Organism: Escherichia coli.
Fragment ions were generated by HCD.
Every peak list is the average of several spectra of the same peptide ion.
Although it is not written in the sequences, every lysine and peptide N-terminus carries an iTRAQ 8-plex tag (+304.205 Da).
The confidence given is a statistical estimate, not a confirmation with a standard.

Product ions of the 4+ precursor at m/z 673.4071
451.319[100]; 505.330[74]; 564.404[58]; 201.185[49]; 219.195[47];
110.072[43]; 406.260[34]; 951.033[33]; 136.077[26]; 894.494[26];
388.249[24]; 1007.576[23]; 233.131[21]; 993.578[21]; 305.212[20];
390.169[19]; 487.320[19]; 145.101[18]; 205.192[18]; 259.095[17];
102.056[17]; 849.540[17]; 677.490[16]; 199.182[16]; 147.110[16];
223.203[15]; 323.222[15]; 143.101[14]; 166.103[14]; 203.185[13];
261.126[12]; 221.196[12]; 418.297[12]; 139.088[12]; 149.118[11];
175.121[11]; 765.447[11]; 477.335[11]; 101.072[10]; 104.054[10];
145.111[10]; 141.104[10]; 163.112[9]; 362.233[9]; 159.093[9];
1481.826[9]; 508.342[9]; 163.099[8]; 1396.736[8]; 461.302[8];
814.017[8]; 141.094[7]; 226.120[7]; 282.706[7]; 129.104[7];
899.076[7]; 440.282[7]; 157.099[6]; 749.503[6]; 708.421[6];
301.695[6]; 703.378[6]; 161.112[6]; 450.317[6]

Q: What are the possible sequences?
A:
1) TVPYEVAEIRPQVGGIIIK - confident, 99%

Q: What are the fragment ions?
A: y1 = 451.319, b2 = 505.330, y2 = 564.404, b1 = 406.260, b15^2+ = 951.033, immonium Y = 136.077, b5 = 894.494, b16^2+ = 1007.576, internal-PY-CO = 233.131, tag ion = 305.212, internal-PYE = 390.169, b2-H2O = 487.320, immonium E = 102.056, y13^2+ = 849.540, y3 = 677.490, internal-PY = 261.126, b4 = 765.447, a2 = 477.335, immonium Q = 101.072, y12^2+ = 814.017, internal-PQ = 226.120, y2^2+ = 282.706, internal-VG-CO = 129.104, y14^2+ = 899.076, internal-VG = 157.099, y11^2+ = 749.503

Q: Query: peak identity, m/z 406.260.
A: The peak at m/z 406.260 is b1: the first residue (T), charge 1+.

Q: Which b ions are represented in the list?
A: b1, b2, b4, b5, b15 and b16.

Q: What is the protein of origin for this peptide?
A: Multidrug resistance protein MdtE (mdtE, P37636), residues 56 to 74.

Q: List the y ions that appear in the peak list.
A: y1, y2, y3, y11, y12, y13 and y14.